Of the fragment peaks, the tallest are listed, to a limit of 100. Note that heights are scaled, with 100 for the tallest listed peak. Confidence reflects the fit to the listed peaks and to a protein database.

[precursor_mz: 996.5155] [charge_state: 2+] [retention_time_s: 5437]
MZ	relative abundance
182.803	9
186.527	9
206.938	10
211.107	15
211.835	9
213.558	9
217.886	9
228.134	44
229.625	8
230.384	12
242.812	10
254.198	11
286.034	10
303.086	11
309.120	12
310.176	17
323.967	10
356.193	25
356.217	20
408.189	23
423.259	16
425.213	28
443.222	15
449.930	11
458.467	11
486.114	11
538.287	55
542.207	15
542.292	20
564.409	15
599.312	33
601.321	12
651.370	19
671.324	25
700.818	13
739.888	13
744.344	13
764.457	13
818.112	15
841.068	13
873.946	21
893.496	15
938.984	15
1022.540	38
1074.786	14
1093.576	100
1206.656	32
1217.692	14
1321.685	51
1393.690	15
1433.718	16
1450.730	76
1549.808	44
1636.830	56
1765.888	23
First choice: VQQSVEDIAEELIDLYK (prob. 99%)
Molecular formula: C88H142N20O32
Calculated monoisotopic mass: 1991.0099 Da
Precursor mass error: +3.3 ppm
Intensity explained: 61%
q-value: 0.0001
Protein match: Transcription-repair-coupling factor (mfd, Q99WA0)
Position in protein: 575-591
Measured neutral mass: 1991.016 Da
Order not fixed by the main ion series: V1-Q2, Y16-K17
Interpreted peaks: 310.18 y2 | 423.26 y3 | 538.29 y4 | 651.37 y5 | 764.46 y6 | 893.50 y7 | 1022.54 y8 | 1093.58 y9 | 1206.66 y10 | 1321.69 y11 | 1450.73 y12 | 1549.81 y13 | 1636.83 y14 | 228.13 b2 | 356.19 b3 | 443.22 b4 | 542.29 b5 | 873.95 y15-H2O++ | 211.11 b2-NH3 | 425.21 b4-H2O | 356.22 int. ELI

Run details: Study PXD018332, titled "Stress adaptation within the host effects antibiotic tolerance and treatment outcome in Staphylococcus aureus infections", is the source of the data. Biological source: Staphylococcus aureus. Sample details: extract: insoluble protein fraction, trypsin digest. Protease for the digest: trypsin. The data come from Q Exactive.